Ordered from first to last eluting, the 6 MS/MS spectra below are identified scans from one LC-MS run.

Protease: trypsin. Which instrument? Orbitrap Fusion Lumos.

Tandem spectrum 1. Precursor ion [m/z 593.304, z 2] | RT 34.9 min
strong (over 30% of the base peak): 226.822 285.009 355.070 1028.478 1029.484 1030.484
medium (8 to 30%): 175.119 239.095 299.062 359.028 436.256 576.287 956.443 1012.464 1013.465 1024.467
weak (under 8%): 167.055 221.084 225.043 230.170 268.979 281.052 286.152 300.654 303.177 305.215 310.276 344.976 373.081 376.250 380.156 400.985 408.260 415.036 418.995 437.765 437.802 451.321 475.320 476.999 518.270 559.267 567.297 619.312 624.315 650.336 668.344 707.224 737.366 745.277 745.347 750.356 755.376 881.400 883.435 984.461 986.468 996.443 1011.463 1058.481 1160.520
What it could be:
- [TMTpro]-MMTSQQR: 0.90
Mods: a TMTpro tag on the N-terminus
Formula: C41[13C]7H85N13[15N]2O15S2
Bonds covered: 6 of 6
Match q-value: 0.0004
Annotation:
175.119	y1
286.152	y2-NH3
303.177	y2
305.215	intact tag
408.260	a1
436.256	b1
518.270	y4
567.297	b2
619.312	y5
650.336	b3-H2O
668.344	b3
737.366	b4-H2O
750.356	y6
755.376	b4
883.435	b5

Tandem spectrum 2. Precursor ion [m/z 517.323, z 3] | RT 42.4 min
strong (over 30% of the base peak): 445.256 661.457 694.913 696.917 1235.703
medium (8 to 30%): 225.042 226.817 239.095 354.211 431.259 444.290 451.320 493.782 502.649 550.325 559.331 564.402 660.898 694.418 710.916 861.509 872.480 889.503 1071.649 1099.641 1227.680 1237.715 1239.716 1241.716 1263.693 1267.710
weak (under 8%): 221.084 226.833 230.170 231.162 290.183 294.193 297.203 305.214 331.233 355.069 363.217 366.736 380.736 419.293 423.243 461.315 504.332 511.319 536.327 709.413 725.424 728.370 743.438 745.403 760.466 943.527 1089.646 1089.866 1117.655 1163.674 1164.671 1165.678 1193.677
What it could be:
- [TMTpro]-RPTTEPLK[TMTpro]: 0.98
Mods: a TMTpro tag on the N-terminus and a TMTpro tag on K8
Formula: C57[13C]14H122N14[15N]4O19
Bonds covered: 5 of 7
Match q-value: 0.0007
Annotation:
231.162	b1++
305.214	intact tag
331.233	y3++
380.736	b4++
445.256	b5++
451.320	y1
461.315	b1
493.782	b6++
511.319	precursor-H2O+++
536.327	y7-H2O++
550.325	b7++
564.402	y2
661.457	y3
743.438	b4-NH3
760.466	b4
861.509	a5
872.480	b5-NH3
889.503	b5
1071.649	a7
1089.646	y7
1099.641	b7

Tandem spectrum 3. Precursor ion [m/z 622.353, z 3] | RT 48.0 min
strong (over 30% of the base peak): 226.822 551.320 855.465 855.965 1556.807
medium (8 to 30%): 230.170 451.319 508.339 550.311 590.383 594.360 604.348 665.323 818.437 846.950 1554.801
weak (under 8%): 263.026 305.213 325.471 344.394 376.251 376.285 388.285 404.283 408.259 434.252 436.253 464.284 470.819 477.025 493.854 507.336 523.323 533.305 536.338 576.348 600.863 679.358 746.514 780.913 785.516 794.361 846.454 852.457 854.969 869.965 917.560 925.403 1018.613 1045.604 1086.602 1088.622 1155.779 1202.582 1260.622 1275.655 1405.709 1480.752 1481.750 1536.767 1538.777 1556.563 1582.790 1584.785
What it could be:
- [TMTpro]-MNDEMK[TMTpro]GK[TMTpro]: 0.90
Mods: a TMTpro tag on the N-terminus, a TMTpro tag on K6 and a TMTpro tag on K8
Formula: C61[13C]21H140N14[15N]6O23S2
Bonds covered: 6 of 7
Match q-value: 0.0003
Annotation:
305.213	intact tag
408.259	a1
436.253	b1
451.319	y1
470.819	y3++
508.339	y2
536.338	y4++
600.863	y5++
665.323	b3
679.358	b6++
794.361	b4
925.403	b5

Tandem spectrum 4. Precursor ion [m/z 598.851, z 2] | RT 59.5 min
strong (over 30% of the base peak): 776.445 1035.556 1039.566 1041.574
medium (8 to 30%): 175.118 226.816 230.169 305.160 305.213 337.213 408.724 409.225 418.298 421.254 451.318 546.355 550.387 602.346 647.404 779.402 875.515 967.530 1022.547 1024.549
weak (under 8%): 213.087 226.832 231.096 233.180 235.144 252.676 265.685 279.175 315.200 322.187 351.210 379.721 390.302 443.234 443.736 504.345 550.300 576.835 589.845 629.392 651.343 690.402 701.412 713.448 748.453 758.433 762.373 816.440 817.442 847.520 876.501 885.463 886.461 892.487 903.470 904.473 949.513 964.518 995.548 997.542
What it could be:
- [TMTpro]-IQTEVFR: 0.99
Mods: a TMTpro tag on the N-terminus
Formula: C48[13C]7H90N12[15N]2O15
Bonds covered: 6 of 6
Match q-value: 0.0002
Annotation:
175.118	y1
305.160	y2-NH3
305.213	intact tag
322.187	y2
390.302	a1
418.298	b1
421.254	y3
546.355	b2
550.300	y4
589.845	precursor-H2O++
629.392	b3-H2O
647.404	b3
651.343	y5
748.453	a4
758.433	b4-H2O
762.373	y6-NH3
776.445	b4
779.402	y6
847.520	a5
875.515	b5

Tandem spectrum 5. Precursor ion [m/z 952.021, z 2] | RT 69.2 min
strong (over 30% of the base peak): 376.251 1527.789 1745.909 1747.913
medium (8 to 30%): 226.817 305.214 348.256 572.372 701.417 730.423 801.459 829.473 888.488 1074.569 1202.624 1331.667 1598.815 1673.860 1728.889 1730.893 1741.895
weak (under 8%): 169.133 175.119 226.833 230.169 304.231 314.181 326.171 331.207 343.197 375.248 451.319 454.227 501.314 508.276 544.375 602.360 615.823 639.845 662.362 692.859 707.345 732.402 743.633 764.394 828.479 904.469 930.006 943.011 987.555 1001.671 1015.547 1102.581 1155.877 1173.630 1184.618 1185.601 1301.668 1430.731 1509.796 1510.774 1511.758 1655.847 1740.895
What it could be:
- [TMTpro]-APVEQWSAGATGLGVR: 0.99
Mods: a TMTpro tag on the N-terminus
Formula: C78[13C]7H136N22[15N]2O25
Bonds covered: 12 of 15
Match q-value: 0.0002
Annotation:
175.119	y1
305.214	intact tag
314.181	y3-NH3
326.171	internal PVE
331.207	y3
343.197	internal ATGL
348.256	a1
376.251	b1
454.227	internal PVEQ
501.314	y5
544.375	a3
572.372	b3
602.360	y6
701.417	b4
730.423	y8
764.394	y15++
801.459	y9
829.473	b5
888.488	y10
943.011	precursor-H2O++
987.555	a6
1015.547	b6
1074.569	y11
1102.581	b7
1173.630	b8
1184.618	y12-H2O
1185.601	y12-NH3
1202.624	y12
1301.668	b10
1331.667	y13
1430.731	y14
1509.796	y15-H2O
1510.774	y15-NH3
1527.789	y15

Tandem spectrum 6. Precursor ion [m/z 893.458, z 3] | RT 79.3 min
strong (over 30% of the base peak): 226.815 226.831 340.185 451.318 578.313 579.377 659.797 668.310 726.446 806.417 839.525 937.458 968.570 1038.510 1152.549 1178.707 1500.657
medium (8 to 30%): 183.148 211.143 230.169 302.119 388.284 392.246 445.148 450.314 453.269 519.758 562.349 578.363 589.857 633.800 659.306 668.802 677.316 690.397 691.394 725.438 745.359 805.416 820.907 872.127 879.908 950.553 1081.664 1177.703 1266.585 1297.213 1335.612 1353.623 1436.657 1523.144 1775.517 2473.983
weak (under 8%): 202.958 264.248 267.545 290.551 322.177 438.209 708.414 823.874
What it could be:
- [TMTpro]-SGEIDMTNNSM[Oxidation]PIELFQK[TMTpro]: 0.99
Mods: a TMTpro tag on the N-terminus, oxidation on M11 and a TMTpro tag on K18
Formula: C103[13C]14H190N24[15N]4O38S2
Bonds covered: 16 of 17
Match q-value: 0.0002
Annotation:
183.148	internal PI-CO
211.143	internal PI
322.177	internal PIE-H2O
340.185	internal PIE
392.246	b1
451.318	y1
453.269	internal PIEL
562.349	y2-NH3
578.313	b3
579.377	y2
589.857	y7++
691.394	b4
726.446	y3
806.417	b5
839.525	y4
872.127	precursor-CH4SO+++
937.458	b6
950.553	y5-H2O
968.570	y5
1038.510	b7
1081.664	y6
1152.549	b8
1178.707	y7
1266.585	b9
1335.612	b10-H2O
1353.623	b10
1436.657	b11-CH4SO
1500.657	b11